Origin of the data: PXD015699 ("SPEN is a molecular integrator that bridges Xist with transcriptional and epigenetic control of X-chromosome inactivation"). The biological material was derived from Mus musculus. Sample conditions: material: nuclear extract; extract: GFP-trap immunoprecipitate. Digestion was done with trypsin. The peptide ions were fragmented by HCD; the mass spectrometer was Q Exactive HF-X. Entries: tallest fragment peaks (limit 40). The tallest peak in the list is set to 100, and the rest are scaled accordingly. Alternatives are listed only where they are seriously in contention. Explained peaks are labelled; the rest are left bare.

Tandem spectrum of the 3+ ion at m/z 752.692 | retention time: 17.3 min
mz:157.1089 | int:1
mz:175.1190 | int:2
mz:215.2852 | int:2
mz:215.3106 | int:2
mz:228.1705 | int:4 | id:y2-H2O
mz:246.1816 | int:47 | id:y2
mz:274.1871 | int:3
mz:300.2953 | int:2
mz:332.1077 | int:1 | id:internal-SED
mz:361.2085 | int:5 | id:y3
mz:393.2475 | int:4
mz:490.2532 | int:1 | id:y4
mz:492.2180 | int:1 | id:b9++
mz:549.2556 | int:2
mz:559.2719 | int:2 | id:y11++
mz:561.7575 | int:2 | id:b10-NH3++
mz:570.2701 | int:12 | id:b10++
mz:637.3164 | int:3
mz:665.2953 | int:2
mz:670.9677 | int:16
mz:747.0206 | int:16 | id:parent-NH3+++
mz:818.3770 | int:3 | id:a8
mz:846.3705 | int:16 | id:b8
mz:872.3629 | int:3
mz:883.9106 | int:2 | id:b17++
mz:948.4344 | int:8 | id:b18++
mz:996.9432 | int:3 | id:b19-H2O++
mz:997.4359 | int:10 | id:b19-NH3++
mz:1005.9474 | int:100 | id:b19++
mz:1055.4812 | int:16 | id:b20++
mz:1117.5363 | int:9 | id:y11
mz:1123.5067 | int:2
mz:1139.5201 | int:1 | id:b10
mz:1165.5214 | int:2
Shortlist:
1. RGSQNSSEHRPPASSTSEDVK (90%)
Molecular formula: C89H146N32O37
Share of listed intensity explained: 85%
Cleavages seen: 7 of 20
Measured neutral mass: 2255.054 Da